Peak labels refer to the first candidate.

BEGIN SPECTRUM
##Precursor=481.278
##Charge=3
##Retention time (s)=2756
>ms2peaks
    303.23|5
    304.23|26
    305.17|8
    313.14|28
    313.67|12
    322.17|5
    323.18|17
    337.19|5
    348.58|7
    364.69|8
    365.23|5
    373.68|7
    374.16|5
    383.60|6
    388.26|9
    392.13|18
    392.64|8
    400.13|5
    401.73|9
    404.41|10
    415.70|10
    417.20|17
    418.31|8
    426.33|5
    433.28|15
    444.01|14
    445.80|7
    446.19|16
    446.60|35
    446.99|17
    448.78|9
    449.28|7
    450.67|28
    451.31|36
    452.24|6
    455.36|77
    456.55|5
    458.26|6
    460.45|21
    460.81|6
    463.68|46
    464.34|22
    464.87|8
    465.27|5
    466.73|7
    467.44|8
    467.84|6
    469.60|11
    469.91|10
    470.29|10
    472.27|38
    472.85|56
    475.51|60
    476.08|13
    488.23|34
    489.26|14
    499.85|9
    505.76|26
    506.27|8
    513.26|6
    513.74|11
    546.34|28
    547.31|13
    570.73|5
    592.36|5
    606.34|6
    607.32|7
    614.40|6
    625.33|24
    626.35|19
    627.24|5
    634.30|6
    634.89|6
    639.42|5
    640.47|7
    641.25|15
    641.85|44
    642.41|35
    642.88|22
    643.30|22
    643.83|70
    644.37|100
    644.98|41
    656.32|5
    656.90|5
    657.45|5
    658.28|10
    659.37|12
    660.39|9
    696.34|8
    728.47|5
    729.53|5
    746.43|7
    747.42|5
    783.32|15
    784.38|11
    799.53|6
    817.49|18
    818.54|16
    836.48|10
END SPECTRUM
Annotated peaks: 303.23 [y3] | 417.20 [y4] | 488.23 [y5] | 625.33 [y6] | 313.14 [y6(2+)] | 696.34 [y7] | 783.32 [y8] | 392.13 [y8(2+)] | 448.78 [y9(2+)] | 433.28 [b1] | 546.34 [b2] | 659.37 [b3] | 746.43 [b4] | 817.49 [b5] | 475.51 [precursor-H2O(3+)] | 489.26 [y5 isotope] | 547.31 [b2 isotope]
Peptide call: [TMTpro]-QLLSAHANGAR
Conf.: confident, 99%
Mods: a TMTpro tag on the N-terminus | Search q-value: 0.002 | Protein match: Integrin-like protein (KY5_4226c, A0A291QCP1) | Order not shown by the fragments: G9-R11

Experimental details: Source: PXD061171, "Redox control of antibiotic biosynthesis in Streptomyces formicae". Sample organism: Streptomyces formicae. The sample: material: whole-cell biomass; medium: SFM agar; time: 5 days growth. Enzymatic digestion was performed using trypsin. Peptides were fragmented with CID and the spectra were recorded on Orbitrap Eclipse. Fragment tolerance: 0.5 m/z.